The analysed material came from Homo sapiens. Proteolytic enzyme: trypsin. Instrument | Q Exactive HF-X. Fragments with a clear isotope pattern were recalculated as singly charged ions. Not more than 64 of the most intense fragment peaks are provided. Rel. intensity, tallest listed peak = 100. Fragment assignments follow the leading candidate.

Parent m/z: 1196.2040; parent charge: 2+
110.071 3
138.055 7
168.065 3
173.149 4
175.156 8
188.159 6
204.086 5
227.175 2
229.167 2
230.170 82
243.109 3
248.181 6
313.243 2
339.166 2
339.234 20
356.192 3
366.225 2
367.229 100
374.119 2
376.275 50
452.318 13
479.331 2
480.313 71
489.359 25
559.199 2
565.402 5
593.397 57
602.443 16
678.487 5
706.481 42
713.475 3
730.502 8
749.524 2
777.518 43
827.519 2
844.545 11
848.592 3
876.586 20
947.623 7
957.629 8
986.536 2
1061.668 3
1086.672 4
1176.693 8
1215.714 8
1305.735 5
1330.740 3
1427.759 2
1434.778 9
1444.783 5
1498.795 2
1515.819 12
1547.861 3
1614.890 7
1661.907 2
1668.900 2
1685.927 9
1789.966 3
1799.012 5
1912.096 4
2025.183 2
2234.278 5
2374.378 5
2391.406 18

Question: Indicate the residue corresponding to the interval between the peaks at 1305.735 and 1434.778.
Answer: The distance between the peaks is 129.043, which fits the residue mass of glutamate (E), 129.043.

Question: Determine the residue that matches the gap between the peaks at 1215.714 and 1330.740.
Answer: The gap amounts to 115.026; the matching residue is aspartate (D) at residue mass 115.027.

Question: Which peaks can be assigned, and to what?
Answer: 376.275 -> y1 +K(tmt), 489.359 -> y2 +L, 602.443 -> y3 +L, 730.502 -> y4 +Q, 844.545 -> y5 +N, 957.629 -> y6 +L, 1086.672 -> y7 +E, 1215.714 -> y8 +E, 1330.740 -> y9 +D, 1444.783 -> y10 +N, 1515.819 -> y11 +A, 1614.890 -> y12 +V, 1685.927 -> y13 +A, 1799.012 -> y14 +L, 1912.096 -> y15 +L, 2025.183 -> y16 +I, 367.229 -> b1 +(tmt)-H, 480.313 -> b2 +I, 593.397 -> b3 +L, 706.481 -> b4 +L, 777.518 -> b5 +A, 876.586 -> b6 +V, 947.623 -> b7 +A, 1061.668 -> b8 +N, 1176.693 -> b9 +D, 1305.735 -> b10 +E, 1434.778 -> b11 +E, 1547.861 -> b12 +L, 1661.907 -> b13 +N, 1789.966 -> b14 +Q, 713.475 -> y4-NH3, 827.519 -> y5-NH3, 1427.759 -> y10-NH3, 1498.795 -> y11-NH3, 1668.900 -> y13-NH3, 339.234 -> a1, 452.318 -> a2, 565.402 -> a3, 678.487 -> a4, 749.524 -> a5, 848.592 -> a6, 2391.406 -> prec, 227.175 -> int. IL, 243.109 -> int. NQ, 356.192 -> int. LNQ, 374.119 -> int. DEE, 110.071 -> imm H, 230.170 -> whole tag

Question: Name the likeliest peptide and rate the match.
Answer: (tmt)-HILLAVANDEELNQLLK(tmt) (very high, 99%)

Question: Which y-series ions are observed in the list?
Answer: y1, y2, y3, y4, y5, y6, y7, y8, y9, y10, y11, y12, y13, y14, y15 and y16.

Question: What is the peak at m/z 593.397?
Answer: Identity of m/z 593.397: b3 - the first 3 residues (HIL), charge 1+.

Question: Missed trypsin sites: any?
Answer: Zero.